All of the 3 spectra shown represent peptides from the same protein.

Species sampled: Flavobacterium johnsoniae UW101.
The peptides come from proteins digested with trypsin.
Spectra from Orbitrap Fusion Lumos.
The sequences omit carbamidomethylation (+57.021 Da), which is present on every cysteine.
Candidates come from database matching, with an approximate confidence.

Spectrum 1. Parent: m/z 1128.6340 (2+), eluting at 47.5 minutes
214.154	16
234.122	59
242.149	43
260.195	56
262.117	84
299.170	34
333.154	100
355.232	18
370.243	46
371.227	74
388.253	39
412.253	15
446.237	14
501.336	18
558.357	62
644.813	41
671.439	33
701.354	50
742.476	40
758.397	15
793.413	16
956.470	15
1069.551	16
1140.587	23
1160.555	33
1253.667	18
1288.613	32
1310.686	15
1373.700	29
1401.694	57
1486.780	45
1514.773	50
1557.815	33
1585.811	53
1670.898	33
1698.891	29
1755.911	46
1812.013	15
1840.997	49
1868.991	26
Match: NFALSDQIRDQLIALGIQLK (99%)
Peak identities: {"260.20": "y2 +LK", "388.25": "y3 +Q", "501.34": "y4 +I", "558.36": "y5 +G", "671.44": "y6 +L", "742.48": "y7 +A", "262.12": "b2 +NF", "333.15": "b3 +A", "446.24": "b4 +L", "1160.56": "b10", "1288.61": "b11 +Q", "644.81": "b11++", "1401.69": "b12 +L", "701.35": "b12++", "1514.77": "b13 +I", "1585.81": "b14 +A", "793.41": "b14++", "1698.89": "b15 +L", "1755.91": "b16 +G", "1868.99": "b17 +I", "370.24": "y3-H2O", "371.23": "y3-NH3", "234.12": "a2", "1373.70": "a12", "1486.78": "a13", "1557.82": "a14", "1670.90": "a15", "214.15": "QI-CO internal", "242.15": "QI internal", "299.17": "GIQ internal", "355.23": "QLI internal", "412.25": "LGIQ internal"}

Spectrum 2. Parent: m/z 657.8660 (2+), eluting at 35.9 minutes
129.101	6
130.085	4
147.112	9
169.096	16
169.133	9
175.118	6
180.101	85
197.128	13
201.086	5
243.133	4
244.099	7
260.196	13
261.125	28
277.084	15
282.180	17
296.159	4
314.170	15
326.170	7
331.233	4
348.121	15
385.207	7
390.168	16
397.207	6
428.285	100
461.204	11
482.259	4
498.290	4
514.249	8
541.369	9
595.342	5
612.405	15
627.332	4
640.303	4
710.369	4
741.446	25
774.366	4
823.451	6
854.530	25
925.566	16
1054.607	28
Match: LM(+15.99)EALEALPAIK (99%)
Peak identities: {"147.11": "y1 +K", "260.20": "y2 +I", "331.23": "y3 +A", "428.29": "y4 +P", "541.37": "y5 +L", "612.41": "y6 +A", "741.45": "y7 +E", "854.53": "y8 +L", "925.57": "y9 +A", "1054.61": "y10 +E", "261.13": "b2 +LM(+15.99)", "390.17": "b3 +E", "461.20": "b4 +A", "774.37": "b7 +LEA", "129.10": "y1-H2O", "130.09": "y1-NH3", "197.13": "b2-CH4SO", "326.17": "b3-CH4SO", "397.21": "b4-CH4SO", "710.37": "b7-CH4SO", "823.45": "b8-CH4SO", "169.10": "PA internal", "201.09": "EA internal", "243.13": "LE internal", "277.08": "M(+15.99)E internal", "282.18": "ALP internal", "296.16": "EAL-H2O internal", "314.17": "EAL internal", "348.12": "M(+15.99)EA internal", "385.21": "ALEA internal"}

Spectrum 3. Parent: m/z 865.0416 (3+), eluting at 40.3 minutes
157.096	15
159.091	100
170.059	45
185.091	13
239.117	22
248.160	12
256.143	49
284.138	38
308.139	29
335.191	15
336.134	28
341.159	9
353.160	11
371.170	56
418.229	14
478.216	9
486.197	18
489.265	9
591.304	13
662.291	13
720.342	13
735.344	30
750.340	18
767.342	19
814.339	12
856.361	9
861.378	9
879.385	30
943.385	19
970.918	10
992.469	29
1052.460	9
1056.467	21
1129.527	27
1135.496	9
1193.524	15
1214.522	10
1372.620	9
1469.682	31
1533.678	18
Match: WPSPWSDGFPGWHLECTAM(+15.99)STK (99%)
Peak identities: {"248.16": "y2 +TK", "335.19": "y3 +S", "814.34": "y7", "943.39": "y8 +E", "1056.47": "y9 +L", "1193.52": "y10 +H", "1533.68": "y13 +PGW", "767.34": "y13++", "284.14": "b2 +WP", "371.17": "b3 +S", "856.36": "b7", "1214.52": "b11", "418.23": "y4-CH4SO", "489.27": "y5-CH4SO", "750.34": "y7-CH4SO", "879.39": "y8-CH4SO", "992.47": "y9-CH4SO", "1129.53": "y10-CH4SO", "1372.62": "y12-CH4SO", "1469.68": "y13-CH4SO", "735.34": "y13-CH4SO++", "353.16": "b3-H2O", "256.14": "a2", "157.10": "PS-CO internal", "185.09": "PS internal", "341.16": "PGW internal", "478.22": "PGWH internal", "486.20": "PWSD internal", "591.30": "PGWHL internal", "720.34": "PGWHLE internal", "159.09": "immonium W"}

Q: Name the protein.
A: Cysteine--tRNA ligase (cysS, A5FHM5).

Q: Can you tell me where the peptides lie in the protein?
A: WPSPWSDGFPGWHLECTAMSTK (215-236), LMEALEALPAIK (348-359), NFALSDQIRDQLIALGIQLK (463-482).

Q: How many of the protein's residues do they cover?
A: Of the 492 residues in the protein, the peptides cover 54, or 11%.